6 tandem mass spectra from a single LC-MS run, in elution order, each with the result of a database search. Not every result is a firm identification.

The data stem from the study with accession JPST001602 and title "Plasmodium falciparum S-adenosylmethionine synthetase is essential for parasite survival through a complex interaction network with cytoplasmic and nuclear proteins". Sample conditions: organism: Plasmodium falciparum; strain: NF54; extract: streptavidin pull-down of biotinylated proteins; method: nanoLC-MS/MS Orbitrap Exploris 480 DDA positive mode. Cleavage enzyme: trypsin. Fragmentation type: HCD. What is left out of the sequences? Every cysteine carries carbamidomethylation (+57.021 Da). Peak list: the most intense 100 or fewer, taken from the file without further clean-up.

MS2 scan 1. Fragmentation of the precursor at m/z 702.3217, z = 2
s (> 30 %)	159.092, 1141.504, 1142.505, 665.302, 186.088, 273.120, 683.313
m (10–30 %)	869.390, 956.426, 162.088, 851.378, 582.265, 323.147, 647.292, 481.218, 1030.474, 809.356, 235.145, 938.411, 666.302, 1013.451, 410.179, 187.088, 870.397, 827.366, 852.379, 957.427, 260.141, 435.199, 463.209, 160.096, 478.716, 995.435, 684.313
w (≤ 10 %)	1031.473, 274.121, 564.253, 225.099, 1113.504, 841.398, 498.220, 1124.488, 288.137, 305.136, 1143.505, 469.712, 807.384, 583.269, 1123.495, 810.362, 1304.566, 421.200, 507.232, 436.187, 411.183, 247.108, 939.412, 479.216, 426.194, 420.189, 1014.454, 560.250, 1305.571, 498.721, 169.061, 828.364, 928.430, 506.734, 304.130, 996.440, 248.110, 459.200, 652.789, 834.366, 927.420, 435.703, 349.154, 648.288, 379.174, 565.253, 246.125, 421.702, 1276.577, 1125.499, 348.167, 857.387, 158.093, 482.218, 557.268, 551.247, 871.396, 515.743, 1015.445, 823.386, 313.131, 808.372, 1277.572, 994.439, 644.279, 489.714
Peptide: unknown

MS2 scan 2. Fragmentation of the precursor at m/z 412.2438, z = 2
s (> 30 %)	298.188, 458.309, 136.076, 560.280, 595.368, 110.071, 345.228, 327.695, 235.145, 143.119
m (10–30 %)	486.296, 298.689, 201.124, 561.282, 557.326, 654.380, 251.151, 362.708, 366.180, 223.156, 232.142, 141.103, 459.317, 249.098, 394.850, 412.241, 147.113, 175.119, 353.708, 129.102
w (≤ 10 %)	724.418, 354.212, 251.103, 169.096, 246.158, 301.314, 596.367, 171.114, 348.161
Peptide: VEHLAVR
ID confidence: medium
Assigned peaks:
* 175.12 = y1
* 345.23 = y3
* 458.31 = y4
* 595.37 = y5
* 298.19 = y5++
* 724.42 = y6
* 362.71 = y6++
* 366.18 = b3
* 353.71 = y6-H2O++
* 348.16 = b3-H2O
* 201.12 = a2
* 412.24 = precursor++
* 143.12 = AV-CO internal
* 171.11 = AV internal
* 223.16 = HL-CO internal
* 251.15 = HL internal
* 110.07 = H immonium
* 298.69 = y5++ iso1
* 354.21 = y6-H2O++ iso1
* 459.32 = y4 iso1
* 596.37 = y5 iso1

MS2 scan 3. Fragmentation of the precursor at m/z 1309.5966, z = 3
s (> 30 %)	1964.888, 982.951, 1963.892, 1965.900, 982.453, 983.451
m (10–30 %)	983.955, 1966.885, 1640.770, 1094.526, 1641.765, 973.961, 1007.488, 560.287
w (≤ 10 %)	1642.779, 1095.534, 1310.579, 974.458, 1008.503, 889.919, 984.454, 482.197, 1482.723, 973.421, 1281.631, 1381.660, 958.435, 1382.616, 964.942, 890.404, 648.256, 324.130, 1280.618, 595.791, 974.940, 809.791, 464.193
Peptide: none found

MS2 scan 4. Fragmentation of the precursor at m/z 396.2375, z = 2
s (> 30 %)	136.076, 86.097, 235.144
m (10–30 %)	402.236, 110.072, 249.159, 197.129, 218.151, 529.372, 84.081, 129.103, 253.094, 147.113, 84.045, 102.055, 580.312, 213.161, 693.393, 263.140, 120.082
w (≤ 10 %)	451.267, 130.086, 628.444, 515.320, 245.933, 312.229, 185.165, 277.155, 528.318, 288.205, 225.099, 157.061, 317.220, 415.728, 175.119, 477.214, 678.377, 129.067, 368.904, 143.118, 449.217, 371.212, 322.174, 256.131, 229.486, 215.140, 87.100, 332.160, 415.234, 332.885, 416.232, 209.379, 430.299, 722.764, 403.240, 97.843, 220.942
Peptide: no reliable match

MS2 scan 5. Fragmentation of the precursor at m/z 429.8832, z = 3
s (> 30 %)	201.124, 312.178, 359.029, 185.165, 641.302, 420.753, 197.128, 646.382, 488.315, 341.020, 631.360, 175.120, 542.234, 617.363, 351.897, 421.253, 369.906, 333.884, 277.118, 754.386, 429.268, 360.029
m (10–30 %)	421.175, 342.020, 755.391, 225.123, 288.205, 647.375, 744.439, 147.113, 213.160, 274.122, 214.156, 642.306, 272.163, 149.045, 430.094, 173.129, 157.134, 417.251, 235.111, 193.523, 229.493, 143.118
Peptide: none found

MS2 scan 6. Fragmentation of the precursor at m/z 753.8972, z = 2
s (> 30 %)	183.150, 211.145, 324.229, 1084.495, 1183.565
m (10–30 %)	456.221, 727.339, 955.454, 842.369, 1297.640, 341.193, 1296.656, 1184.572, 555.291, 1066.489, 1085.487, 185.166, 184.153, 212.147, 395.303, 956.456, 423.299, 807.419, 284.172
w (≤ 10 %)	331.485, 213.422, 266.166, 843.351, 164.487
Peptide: none found